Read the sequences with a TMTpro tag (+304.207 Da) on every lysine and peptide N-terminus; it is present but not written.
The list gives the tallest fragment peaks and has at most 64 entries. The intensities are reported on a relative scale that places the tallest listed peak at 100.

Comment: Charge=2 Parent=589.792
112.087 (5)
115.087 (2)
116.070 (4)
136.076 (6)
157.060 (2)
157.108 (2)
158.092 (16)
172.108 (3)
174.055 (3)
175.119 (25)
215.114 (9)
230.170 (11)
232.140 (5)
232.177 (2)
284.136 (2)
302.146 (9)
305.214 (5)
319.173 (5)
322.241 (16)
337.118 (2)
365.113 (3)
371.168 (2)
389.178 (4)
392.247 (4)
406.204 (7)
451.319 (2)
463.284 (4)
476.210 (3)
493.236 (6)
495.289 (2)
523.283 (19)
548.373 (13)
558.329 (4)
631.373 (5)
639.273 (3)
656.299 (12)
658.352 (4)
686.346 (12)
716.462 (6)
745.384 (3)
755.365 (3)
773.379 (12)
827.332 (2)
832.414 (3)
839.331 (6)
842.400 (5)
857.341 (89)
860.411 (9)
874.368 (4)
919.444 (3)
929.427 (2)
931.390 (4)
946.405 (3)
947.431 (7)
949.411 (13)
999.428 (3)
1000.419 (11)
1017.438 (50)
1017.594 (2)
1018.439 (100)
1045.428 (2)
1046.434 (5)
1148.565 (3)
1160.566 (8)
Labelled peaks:
175.119  y1+
232.140  y2+
319.173  y3+
406.204  y4+
493.236  y5+
656.299  y6+
523.283  b1+
686.346  b2+
773.379  b3+
860.411  b4+
157.108  y1-H2O+
158.092  y1-NH3+
215.114  y2-NH3+
302.146  y3-NH3+
389.178  y4-NH3+
476.210  y5-NH3+
639.273  y6-NH3+
755.365  b3-H2O+
842.400  b4-H2O+
929.427  b5-H2O+
495.289  a1+
658.352  a2+
745.384  a3+
832.414  a4+
112.087  immonium R-NH3
136.076  immonium Y
305.214  cleaved tag
Peptide: W[Dioxidation]YSSSGR (probable)
Theoretical neutral mass: 1177.5688 Da | Explained intensity: 33% | Protein: Solute carrier family 22 member 6 (Slc22a6, Q8VC69) | Location: 268-274 | Taxon: Mus musculus | Neutral mass: 1177.569 Da | Stretches of unproven order: none

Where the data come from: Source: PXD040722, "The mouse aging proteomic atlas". The origin of the sample is Mus musculus. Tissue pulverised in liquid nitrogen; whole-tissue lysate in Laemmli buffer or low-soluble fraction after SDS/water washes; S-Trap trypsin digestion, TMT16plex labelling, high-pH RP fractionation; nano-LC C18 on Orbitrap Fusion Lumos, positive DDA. The sample: strain: C57BL/6J; genotype: wild type; mixed in run: ages 6, 15, 24 and 30 months. Proteolytic enzyme: trypsin. The instrument in this experiment was Orbitrap Fusion Lumos.